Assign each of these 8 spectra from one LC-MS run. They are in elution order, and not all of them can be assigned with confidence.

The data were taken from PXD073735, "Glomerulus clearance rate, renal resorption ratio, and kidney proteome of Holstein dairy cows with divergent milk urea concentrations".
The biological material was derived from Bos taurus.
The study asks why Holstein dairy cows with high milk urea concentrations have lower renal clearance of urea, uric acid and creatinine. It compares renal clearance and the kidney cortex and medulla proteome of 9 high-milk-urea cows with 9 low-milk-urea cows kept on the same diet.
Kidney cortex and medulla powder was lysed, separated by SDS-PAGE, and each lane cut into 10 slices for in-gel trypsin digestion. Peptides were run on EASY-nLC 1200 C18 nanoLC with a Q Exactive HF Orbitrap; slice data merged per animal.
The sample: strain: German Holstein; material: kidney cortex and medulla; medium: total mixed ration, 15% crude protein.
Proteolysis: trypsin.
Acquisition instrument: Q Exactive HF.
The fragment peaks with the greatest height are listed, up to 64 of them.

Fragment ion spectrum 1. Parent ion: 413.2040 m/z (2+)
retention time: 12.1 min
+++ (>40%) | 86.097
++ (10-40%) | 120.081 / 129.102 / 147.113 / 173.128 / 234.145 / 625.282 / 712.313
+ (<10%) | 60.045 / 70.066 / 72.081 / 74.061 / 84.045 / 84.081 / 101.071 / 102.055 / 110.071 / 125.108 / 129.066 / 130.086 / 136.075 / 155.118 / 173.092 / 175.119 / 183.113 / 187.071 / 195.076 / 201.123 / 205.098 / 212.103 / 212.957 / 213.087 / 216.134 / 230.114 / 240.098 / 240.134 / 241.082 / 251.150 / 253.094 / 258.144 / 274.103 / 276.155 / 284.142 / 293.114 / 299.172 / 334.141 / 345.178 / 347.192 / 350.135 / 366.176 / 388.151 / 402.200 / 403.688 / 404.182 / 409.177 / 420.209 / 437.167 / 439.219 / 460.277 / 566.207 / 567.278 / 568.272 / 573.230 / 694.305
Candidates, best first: {"LSGEYEK": "probable, 95%"}
Bond coverage: 6 of 6 | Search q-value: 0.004 | Protein: Heat shock 70 kDa protein 4 (HSPA4, E1BBY7) | Protein's organism: Bos taurus | Measured neutral mass: 824.393 Da
Peak identities: {"y1": 147.113, "y2": 276.155, "y3": 439.219, "y5": 625.282, "y6": 712.313, "b2": 201.123, "b3": 258.144, "y1-H2O": 129.102, "y1-NH3": 130.086, "y6-H2O": 694.305, "b2-H2O": 183.113, "b3-H2O": 240.134, "a2": 173.128, "int. GE": 187.071, "int. SGE": 274.103, "int. EY": 293.114, "int. GEY": 350.135, "int. SGEY": 437.167, "Imm-S": 60.045, "Imm-E-H2O": 84.045, "Imm-K-NH3": 84.081, "Imm-L/I": 86.097, "Imm-E": 102.055, "Imm-Y": 136.075}

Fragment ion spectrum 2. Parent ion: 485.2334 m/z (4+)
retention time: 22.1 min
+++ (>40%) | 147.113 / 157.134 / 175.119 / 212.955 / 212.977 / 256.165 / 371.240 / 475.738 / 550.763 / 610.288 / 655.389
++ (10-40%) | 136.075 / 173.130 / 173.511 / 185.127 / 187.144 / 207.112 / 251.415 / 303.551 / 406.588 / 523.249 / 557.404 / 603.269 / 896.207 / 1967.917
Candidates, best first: not identified
Measured neutral mass: 1936.904 Da

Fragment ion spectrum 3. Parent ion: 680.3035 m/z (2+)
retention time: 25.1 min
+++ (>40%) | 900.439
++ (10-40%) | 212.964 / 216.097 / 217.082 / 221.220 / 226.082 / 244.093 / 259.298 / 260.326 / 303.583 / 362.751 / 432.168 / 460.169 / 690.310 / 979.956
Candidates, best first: unknown
Measured neutral mass: 1358.592 Da

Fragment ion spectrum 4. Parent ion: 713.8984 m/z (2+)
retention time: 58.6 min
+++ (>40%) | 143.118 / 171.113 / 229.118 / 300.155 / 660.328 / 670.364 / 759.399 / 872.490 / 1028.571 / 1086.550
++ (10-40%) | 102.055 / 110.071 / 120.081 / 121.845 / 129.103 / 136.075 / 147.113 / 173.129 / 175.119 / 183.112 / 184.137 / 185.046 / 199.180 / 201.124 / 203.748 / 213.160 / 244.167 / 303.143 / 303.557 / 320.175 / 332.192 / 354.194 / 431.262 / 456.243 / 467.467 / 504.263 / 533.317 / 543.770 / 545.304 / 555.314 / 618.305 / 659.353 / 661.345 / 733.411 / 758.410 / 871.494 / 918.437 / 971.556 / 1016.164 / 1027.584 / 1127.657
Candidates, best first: no peptide assigned
Measured neutral mass: 1425.782 Da
Some peaks fit a peptide that may have been co-isolated: GLEVGVLVNNVGQK (2+, m/z 713.40): y1 147.113, b2 171.113, b3 300.155, y3 332.192, y4 431.262, b5 456.243, y5 545.304, b6 555.314, y7 758.410, y8 871.494, y10 1027.584

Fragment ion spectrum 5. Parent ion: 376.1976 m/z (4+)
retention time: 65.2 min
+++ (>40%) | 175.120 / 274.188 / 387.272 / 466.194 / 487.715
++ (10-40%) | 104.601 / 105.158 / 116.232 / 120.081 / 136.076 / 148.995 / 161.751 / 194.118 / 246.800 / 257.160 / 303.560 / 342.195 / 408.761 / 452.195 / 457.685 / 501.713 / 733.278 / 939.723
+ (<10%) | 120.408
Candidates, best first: {"M[Oxidation]YLTENYIALVR": "likely, 65%"}
Measured neutral mass: 1500.761 Da
Peak identities: {"y1": 175.120, "y2": 274.188, "y3": 387.272, "y2-NH3": 257.160, "Imm-Y": 136.076}

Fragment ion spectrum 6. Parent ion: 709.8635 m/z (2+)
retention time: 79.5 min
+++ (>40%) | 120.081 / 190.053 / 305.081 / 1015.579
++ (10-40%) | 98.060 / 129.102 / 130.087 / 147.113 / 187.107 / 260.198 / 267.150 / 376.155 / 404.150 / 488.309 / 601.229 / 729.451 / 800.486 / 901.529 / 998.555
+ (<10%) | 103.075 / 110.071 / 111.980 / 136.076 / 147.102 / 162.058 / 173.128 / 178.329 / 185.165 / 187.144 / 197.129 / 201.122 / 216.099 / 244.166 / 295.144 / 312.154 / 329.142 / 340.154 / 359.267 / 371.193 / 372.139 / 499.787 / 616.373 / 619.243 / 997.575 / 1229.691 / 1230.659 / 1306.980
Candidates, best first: {"[Acetyl]-M[Oxidation]ADDKDSLPKLK": "possible, 40%"}
Measured neutral mass: 1417.712 Da
Peak identities: {"y1": 147.113, "y2": 260.198, "y7": 800.486, "y11": 1229.691, "b1": 190.053, "b5": 619.243, "y1-H2O": 129.102, "y1-NH3": 130.087, "b5-H2O": 601.229, "a1": 162.058}

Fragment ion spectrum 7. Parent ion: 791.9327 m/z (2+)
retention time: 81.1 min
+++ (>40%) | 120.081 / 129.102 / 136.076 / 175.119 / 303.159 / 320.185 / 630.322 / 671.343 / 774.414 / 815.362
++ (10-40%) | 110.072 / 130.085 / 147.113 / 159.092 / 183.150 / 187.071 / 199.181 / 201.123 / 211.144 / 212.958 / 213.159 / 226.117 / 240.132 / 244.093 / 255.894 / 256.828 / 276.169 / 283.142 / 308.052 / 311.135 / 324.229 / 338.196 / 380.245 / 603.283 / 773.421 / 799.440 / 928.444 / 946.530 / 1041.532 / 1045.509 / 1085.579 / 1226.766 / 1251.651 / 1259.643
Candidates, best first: {"FALPLLLPDAENNR": "probable, 90%"}
Bond coverage: 6 of 13 | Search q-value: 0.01 | Protein: Caspase recruitment domain family member 6 (CARD6, E1B9A2) | Protein's organism: Bos taurus | Measured neutral mass: 1581.851 Da
Peak identities: {"y1": 175.119, "y5": 603.283, "y7": 815.362, "y8": 928.444, "y9": 1041.532, "y11": 1251.651, "int. LPL": 324.229, "Imm-F": 120.081}

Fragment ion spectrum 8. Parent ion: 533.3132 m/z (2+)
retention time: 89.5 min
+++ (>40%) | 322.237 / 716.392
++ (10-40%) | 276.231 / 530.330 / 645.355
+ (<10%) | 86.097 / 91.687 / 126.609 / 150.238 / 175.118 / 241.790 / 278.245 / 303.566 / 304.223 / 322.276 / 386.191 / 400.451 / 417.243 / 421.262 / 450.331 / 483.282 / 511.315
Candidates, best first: none found
Measured neutral mass: 1064.612 Da